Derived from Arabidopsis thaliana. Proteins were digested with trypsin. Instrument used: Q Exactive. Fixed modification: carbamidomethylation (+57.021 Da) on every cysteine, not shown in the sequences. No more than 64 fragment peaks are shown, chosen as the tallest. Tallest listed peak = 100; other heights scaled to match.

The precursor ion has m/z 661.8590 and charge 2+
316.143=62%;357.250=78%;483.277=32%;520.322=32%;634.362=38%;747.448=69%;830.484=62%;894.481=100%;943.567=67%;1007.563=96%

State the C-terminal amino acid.
K, lysine.

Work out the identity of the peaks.
357.25	y3 +PIK
520.32	y4 +Y
634.36	y5 +N
747.45	y6 +I
894.48	y7 +M[Oxidation]
1007.56	y8 +L
830.48	y7-CH4SO
943.57	y8-CH4SO

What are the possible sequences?
SEVLM[Oxidation]INYPIK, probability 0.99

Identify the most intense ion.
m/z 894.481 is assigned as y7, that is, the last 7 residues (MINYPIK), charge 1+.